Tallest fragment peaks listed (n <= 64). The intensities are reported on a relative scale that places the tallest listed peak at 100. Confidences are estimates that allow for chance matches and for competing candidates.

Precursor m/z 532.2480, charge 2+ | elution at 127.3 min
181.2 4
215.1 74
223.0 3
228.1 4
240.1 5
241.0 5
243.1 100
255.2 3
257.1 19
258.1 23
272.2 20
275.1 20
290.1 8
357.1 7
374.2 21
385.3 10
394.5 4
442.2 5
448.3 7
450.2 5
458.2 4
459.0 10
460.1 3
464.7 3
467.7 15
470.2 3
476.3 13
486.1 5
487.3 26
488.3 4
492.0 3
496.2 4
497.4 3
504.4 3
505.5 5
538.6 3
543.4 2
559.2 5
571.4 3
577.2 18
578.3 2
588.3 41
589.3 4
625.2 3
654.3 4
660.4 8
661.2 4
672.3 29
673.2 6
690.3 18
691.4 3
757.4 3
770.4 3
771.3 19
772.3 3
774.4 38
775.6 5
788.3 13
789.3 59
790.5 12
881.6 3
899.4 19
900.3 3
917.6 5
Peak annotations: y2 at 275.1, y3 at 374.2, y4 at 487.3, y5 at 588.3, y6 at 774.4, b2 at 290.1, b3 at 476.3, b4 at 577.2, b5 at 690.3, b6 at 789.3, y2-18 at 257.1, y2-17 at 258.1, y4-17 at 470.2, y5-17 at 571.4, y6-17 at 757.4, b3-18 at 458.2, b4-18 at 559.2, b5-18 at 672.3, b6-18 at 771.3, b7-18 at 899.4, y4 M+1 at 488.3, b4 M+1 at 578.3, y5 M+1 at 589.3, b5-18 M+1 at 673.2, b5 M+1 at 691.4, b6-18 M+1 at 772.3, y6 M+1 at 775.6, b6 M+1 at 790.5
ID: [+42.0106]-SC[+57.0215]WTLVQQ
Probability correct: 99%
Elemental formula: C46H70N12O15S
Theoretical neutral mass: 1062.4804 Da
Precursor error: +1.0 ppm
Explained intensity: 54%
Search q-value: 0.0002
From protein: Coatomer subunit beta (sec26, Q9UUF7)
Residues: 2-9
Organism: Schizosaccharomyces pombe
Residues the ladder does not order: S1-C2

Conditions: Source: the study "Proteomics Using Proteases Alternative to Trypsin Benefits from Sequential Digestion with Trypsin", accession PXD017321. The sample originates from Schizosaccharomyces pombe OY26. The fragmentation method was CID, and the measurements were made on LTQ Orbitrap Elite. MS2 resolution: low (0.5 m/z tolerance).